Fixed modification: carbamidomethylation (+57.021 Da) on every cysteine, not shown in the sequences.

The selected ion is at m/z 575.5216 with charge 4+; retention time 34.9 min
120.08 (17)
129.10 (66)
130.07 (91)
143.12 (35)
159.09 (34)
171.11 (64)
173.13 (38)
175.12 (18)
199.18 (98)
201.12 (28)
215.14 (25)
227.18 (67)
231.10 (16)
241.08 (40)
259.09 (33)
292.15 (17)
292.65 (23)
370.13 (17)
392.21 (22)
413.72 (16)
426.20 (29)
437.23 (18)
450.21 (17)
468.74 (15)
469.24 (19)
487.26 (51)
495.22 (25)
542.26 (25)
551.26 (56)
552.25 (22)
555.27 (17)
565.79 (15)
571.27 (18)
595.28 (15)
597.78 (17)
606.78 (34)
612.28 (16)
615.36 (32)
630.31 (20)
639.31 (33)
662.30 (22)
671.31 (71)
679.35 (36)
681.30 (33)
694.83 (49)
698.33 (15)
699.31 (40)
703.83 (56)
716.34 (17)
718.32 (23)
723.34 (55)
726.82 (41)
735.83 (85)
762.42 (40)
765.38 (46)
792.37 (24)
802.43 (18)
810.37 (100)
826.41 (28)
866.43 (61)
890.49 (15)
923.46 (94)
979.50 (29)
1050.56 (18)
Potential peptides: {"QGKEWSLEEEEQFKTQM[Oxidation]R": "99%"}
Formula: C98H151N27O35S; Share of listed intensity explained: 40%; Backbone bonds with an ion: 10 of 17; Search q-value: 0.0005; From protein: Propionyl CoA carboxylase beta subunit (lpg1827, Q5ZUH1); Position in protein: 465-482; Order not fixed by the main ion series: Q1-S6, E11-Q12, Q16-M17
Peaks accounted for:
  175.12 y1
  450.21 y3
  551.26 y4
  679.35 y5
  826.41 y6
  413.72 y6^2
  542.26 y8^2
  606.78 y9^2
  671.31 y10^2
  735.83 y11^2
  792.37 y12^2
  716.34 b6
  487.26 y4-CH4SO
  762.42 y6-CH4SO
  890.49 y7-CH4SO
  468.74 y7-H2O^2
  469.24 y7-NH3^2
  597.78 y9-H2O^2
  639.31 y10-CH4SO^2
  662.30 y10-H2O^2
  703.83 y11-CH4SO^2
  726.82 y11-H2O^2
  426.20 b4-NH3
  612.28 b5-NH3
  698.33 b6-H2O
  699.31 b6-NH3
  571.27 prec-NH3^4
  120.08 Imm-F
  159.09 Imm-W

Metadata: The study's record names Legionella pneumophila subsp. pneumophila and Legionella pneumophila subsp. pneumophila str. Philadelphia 1. Conditions of this sample: strain: Philadelphia 1 (ATCC 33152); extract: StrepXT affinity purification, SDS-PAGE gel band. Protease for the digest: trypsin. MS instrument: Orbitrap Exploris 240.